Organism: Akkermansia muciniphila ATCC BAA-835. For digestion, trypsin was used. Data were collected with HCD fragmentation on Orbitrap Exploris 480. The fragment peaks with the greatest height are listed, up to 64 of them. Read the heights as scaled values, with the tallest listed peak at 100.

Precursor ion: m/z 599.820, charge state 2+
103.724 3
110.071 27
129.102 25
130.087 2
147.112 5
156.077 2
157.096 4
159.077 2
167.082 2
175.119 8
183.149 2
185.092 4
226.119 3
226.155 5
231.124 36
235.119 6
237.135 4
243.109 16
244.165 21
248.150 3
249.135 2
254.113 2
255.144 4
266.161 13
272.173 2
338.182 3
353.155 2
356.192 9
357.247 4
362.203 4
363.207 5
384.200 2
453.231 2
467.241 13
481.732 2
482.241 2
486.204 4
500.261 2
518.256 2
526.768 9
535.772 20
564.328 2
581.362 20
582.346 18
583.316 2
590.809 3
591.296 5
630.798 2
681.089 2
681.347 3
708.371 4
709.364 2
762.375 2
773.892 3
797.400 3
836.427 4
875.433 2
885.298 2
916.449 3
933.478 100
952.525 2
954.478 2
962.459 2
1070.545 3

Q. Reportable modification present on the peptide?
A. No modification to report.

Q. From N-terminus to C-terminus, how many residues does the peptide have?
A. Residue count: 9.

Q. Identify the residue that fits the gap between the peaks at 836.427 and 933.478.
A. Gap 97.051: proline (P), residue mass 97.053.

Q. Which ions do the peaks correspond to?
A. y1 +R (175.119), y5 (708.371), y6 +Q (836.427), y7 +P (933.478), y7²⁺ (467.241), y8 +H (1070.545), y8²⁺ (535.772), b2 +KH (266.161), y7-NH3 (916.449), y8-H2O²⁺ (526.768), b2-H2O (248.150), b2-NH3 (249.135), b4-H2O²⁺ (237.135), p-H2O²⁺ (590.809), internal PQ (226.119), internal HP (235.119), imm. H (110.071)

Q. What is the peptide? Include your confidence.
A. KHPQQEYIR [99%]

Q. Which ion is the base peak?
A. m/z: 933.478 | Ion: y7 | Description: the last 7 residues (PQQEYIR), charge 1+

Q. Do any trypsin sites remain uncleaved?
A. 1 in total, after K1.

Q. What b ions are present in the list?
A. b2.